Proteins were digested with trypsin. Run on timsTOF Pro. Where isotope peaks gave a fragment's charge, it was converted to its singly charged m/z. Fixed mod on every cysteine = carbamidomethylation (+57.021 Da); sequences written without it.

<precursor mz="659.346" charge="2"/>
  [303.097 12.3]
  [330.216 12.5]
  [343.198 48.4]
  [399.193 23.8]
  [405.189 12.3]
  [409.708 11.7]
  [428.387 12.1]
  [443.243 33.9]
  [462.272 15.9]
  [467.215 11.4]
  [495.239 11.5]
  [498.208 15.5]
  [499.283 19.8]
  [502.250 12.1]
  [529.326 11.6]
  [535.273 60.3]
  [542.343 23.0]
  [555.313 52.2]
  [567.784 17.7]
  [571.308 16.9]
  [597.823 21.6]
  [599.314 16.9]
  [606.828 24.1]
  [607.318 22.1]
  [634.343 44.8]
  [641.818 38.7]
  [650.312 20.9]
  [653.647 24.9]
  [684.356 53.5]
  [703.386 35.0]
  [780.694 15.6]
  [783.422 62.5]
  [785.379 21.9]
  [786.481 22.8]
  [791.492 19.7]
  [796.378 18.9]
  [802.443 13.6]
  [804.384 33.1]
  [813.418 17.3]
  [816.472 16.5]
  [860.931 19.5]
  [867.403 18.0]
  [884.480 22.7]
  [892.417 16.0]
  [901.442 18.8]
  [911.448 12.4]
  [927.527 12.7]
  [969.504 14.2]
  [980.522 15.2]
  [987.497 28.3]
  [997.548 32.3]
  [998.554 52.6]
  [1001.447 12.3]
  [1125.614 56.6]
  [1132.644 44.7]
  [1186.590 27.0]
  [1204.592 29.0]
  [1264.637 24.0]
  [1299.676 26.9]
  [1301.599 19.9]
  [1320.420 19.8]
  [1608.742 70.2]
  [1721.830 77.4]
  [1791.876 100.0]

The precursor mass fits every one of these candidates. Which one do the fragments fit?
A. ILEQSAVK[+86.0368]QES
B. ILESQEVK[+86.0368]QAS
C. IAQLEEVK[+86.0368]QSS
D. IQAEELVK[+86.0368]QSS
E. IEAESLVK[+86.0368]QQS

Answer: C
Ion matches (b and y): 3 for A, 4 for B, 11 for C, 9 for D and 2 for E.

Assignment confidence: fairly confident, 90%
Labelled peaks:
- 499.283: b8++
- 535.273: y4+
- 555.313: b5+
- 571.308: int(EVK[+86.0368]Q)
- 597.823: b10-H2O++
- 606.828: b10++
- 634.343: y5+
- 684.356: b6+
- 783.422: b7+
- 892.417: y7+
- 980.522: b8-NH3+
- 987.497: y8-H2O+
- 997.548: b8+
- 1125.614: b9+
- 1186.590: y10-H2O+
- 1204.592: y10+